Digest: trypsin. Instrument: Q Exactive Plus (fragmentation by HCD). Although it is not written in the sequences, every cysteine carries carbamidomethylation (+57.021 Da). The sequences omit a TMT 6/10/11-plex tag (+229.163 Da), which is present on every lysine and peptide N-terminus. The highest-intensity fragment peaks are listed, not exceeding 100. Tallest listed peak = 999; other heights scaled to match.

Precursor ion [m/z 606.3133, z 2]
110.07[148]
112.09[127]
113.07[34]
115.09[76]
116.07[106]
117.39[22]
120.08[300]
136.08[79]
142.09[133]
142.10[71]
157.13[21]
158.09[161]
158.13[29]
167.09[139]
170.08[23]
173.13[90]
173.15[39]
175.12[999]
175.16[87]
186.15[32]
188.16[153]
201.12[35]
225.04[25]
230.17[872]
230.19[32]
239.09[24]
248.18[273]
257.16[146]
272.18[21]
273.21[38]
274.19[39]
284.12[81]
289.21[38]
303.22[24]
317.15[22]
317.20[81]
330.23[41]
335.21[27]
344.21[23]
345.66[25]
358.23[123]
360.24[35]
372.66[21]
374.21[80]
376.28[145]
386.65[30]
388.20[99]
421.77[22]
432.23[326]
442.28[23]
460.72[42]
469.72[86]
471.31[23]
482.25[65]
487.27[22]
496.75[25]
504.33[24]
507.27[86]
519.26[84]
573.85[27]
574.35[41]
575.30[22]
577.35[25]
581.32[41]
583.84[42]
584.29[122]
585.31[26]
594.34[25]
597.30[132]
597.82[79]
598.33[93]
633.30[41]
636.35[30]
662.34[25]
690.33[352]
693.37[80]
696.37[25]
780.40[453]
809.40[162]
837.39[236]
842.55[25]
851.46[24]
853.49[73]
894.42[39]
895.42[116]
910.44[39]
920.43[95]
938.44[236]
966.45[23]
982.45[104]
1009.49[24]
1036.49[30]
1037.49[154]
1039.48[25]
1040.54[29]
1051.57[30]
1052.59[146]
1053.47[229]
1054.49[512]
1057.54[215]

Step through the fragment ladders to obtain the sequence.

The precursor ion at m/z 606.3133 carries charge 2+, so its neutral mass is 1210.612 Da.

y ladder, read from the C-terminal end, beginning with water plus a proton (19.018):
y1 175.12: +156.10 = R
y2 274.19: +99.07 = V
y(n) 636.35: +362.16 = residues not identified by this step
y(n) 693.37: +57.02 = G
y(n) 780.40: +87.03 = S
y(n) 895.42: +115.02 = D
Interval from the last y ion to the full peptide (MH+): 316.20 = S with the terminal +229.16

b series from the N-terminal end, starting value H+ (1.007):
b1 317.20: +316.19 = S with the terminal +229.16
b2 432.23: +115.03 = D
b3 519.26: +87.03 = S
b(n) 633.30: +114.04 = maybe N, or G + G
b(n) 690.33: +57.03 = G
b(n) 837.39: +147.06 = F
b(n) 938.44: +101.05 = T
Delta mass, final b ion to full peptide (MH+ minus water): 255.17 = a mass that would fit R + V

Joining the ladders at b 633.30 and y 636.35: 57.02 = G

The matched sequence, SDSGGGFTVR, has a theoretical mass of 1210.615 Da.

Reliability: high
Fragment assignments: 175.12 = y1 | 274.19 = y2 | 636.35 = y6 | 693.37 = y7 | 780.40 = y8 | 895.42 = y9 | 317.20 = b1 | 432.23 = b2 | 519.26 = b3 | 633.30 = b5 | 690.33 = b6 | 837.39 = b7 | 938.44 = b8 | 158.09 = y1-NH3 | 257.16 = y2-NH3 | 920.43 = b8-H2O | 289.21 = a1 | 809.40 = a7 | 910.44 = a8 | 597.30 = parent-H2O++ | 112.09 = imm. R-NH3 | 120.08 = imm. F | 230.17 = cleaved tag